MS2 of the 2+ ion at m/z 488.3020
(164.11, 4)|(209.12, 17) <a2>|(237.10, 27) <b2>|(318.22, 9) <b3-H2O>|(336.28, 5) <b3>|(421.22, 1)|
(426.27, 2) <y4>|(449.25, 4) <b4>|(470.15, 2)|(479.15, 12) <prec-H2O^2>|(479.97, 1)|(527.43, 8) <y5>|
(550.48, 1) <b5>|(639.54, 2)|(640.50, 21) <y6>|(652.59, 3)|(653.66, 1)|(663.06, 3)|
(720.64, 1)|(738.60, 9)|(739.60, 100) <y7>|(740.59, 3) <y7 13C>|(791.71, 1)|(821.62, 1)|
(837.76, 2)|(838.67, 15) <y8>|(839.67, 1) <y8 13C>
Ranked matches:
- HVVITAVAR(+10)	very high
Modifications: a heavy SILAC label on R9
Theoretical neutral mass: 974.5901 Da
Explained intensity: 88%
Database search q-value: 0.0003
Protein's organism: Staphylococcus aureus

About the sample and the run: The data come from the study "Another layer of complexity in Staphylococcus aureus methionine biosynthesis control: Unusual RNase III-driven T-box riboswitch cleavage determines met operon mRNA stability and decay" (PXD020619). Organism: Staphylococcus aureus subsp. aureus str. Newman. Experimental condition: strain: Newman; material: cells; medium: chemically defined medium without methionine; treatment: methionine addition after methionine deprivation; dose: 10 mM methionine. The peptides result from digestion with trypsin. Low-resolution MS/MS; allow 0.5 m/z on fragment masses.